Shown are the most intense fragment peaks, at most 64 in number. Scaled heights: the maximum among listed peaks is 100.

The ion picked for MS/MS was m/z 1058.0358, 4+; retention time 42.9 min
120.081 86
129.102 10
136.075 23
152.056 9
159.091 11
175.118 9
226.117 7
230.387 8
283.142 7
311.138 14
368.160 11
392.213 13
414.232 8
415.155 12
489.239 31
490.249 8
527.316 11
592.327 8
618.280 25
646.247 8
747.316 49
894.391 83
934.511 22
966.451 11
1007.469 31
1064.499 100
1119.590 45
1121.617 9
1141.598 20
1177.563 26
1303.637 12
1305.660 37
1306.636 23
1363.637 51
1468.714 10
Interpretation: GSVAVLIKDEEGKEM[Oxidation]ILSYLNQGDFIGELGLFEEGQER
Posterior probability: 0.90
Elemental formula: C186H294N46O64S
Calculated monoisotopic mass: 4228.0886 Da
Explained intensity: 76%
Bond coverage: 15 of 37
Source protein: Cyclic AMP receptor protein (VC_2614, Q9KNW6)
Residues: 46-83
Species: Vibrio cholerae
Identified fragments: 175.118 is y1+ | 489.239 is y4+ | 618.280 is y5+ | 747.316 is y6+ | 894.391 is y7+ | 1007.469 is y8+ | 1064.499 is y9+ | 1177.563 is y10+ | 1306.636 is y11+ | 1363.637 is y12+ | 1305.660 is y34+++ | 414.232 is b5+ | 527.316 is b6+ | 1141.598 is b11+ | 1303.637 is b24++ | 226.117 is b3-H2O+ | 415.155 is internal-NQGD | 120.081 is F immonium | 136.075 is Y immonium

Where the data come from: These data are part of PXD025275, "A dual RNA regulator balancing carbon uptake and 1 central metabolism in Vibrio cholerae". Organism(s): Vibrio cholerae O1 biovar El Tor str. N16961. Recorded for this sample: material: cell lysate immunoprecipitate; genotype: wild type with empty vector control; treatment: anti-FLAG pull-down; medium: LB; time: mid-log phase. The peptides result from digestion with trypsin. Peptides were fragmented with HCD and the spectra were recorded on Q Exactive Plus.